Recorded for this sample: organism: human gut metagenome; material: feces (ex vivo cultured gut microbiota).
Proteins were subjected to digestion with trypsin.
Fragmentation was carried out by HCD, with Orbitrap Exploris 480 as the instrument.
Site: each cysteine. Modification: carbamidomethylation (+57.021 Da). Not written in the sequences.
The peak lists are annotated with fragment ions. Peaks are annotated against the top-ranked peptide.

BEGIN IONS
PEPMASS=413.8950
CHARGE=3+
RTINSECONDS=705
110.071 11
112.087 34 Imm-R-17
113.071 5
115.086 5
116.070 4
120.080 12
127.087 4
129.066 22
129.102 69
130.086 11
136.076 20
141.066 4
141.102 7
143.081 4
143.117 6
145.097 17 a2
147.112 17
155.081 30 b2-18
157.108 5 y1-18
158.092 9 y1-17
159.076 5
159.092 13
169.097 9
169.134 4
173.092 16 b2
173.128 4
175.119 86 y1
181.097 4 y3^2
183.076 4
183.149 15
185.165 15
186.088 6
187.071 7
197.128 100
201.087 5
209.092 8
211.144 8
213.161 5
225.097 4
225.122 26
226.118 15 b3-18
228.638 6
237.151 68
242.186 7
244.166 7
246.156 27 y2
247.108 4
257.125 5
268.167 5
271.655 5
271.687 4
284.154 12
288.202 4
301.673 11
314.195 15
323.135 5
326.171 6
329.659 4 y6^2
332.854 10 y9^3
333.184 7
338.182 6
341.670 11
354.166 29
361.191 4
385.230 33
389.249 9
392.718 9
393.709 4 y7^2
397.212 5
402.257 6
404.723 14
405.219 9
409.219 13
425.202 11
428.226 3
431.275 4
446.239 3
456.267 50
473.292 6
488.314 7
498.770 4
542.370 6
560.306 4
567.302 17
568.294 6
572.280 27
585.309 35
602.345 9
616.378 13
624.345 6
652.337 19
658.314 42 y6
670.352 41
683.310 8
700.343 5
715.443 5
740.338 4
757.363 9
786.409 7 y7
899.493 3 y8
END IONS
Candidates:
#1 ATAPLKPAEDAR, high
Chemical formula: C53H90N16O18
Calculated mass: 1238.6619 Da
Precursor mass error: +1.0 ppm
Explained intensity: 23%
Bond coverage: 8 of 11
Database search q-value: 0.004
Precursor neutral mass: 1238.663 Da
Residues whose order the peaks leave open: A1-T2, P7-E9